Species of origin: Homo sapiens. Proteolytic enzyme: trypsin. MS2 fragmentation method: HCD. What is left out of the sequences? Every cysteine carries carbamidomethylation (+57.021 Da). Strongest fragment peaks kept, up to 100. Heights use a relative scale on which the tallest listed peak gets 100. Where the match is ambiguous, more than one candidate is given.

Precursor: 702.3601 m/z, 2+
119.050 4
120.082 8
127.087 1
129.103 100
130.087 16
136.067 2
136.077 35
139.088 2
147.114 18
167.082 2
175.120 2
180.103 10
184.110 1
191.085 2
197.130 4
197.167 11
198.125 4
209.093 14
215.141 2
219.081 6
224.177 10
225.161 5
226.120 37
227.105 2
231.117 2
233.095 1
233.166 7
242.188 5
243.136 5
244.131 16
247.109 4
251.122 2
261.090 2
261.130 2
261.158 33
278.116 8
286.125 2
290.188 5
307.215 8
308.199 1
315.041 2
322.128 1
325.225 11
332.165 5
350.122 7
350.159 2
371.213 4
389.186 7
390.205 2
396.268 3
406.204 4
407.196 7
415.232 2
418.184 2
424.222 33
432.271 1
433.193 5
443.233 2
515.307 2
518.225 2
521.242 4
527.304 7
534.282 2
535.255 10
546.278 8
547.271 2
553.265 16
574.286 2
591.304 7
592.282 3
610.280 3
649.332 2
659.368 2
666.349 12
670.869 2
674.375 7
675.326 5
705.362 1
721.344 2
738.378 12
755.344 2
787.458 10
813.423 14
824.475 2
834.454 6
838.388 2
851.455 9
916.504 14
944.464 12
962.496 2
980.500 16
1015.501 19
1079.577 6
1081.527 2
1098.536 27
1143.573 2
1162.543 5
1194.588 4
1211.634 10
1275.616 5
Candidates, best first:
#1 KLM(ox)AMFLEYNK: 99%
Modified residues: oxidation on M3; Theoretical neutral mass: 1402.6989 Da; Precursor mass error: +4.8 ppm; Intensity explained: 71%; Backbone bonds with an ion: 10 of 10
Peak labels: 147.11 is y1, 261.16 is y2, 424.22 is y3, 553.27 is y4, 666.35 is y5, 813.42 is y6, 944.46 is y7, 1015.50 is y8, 1162.54 is y9, 1275.62 is y10, 242.19 is b2, 591.30 is b5, 738.38 is b6, 851.46 is b7, 980.50 is b8, 1143.57 is b9, 129.10 is y1-H2O, 130.09 is y1-NH3, 244.13 is y2-NH3, 407.20 is y3-NH3, 535.26 is y4-H2O, 649.33 is y5-NH3, 1098.54 is y9-CH4SO, 224.18 is b2-H2O, 225.16 is b2-NH3, 325.23 is b3-CH4SO, 371.21 is b3-H2O, 443.23 is b4-NH3, 527.30 is b5-CH4SO, 574.29 is b5-NH3, 674.38 is b6-CH4SO, 721.34 is b6-NH3, 787.46 is b7-CH4SO, 916.50 is b8-CH4SO, 962.50 is b8-H2O, 191.09 is int(M(ox)A-CO), 215.14 is int(LE-CO), 219.08 is int(M(ox)A), 243.14 is int(LE), 261.13 is int(LM(ox)), 278.12 is int(YN), 332.17 is int(LM(ox)A), 350.12 is int(M(ox)AM), 390.21 is int(FLE), 406.20 is int(LEY), 120.08 is immonium F, 136.08 is immonium Y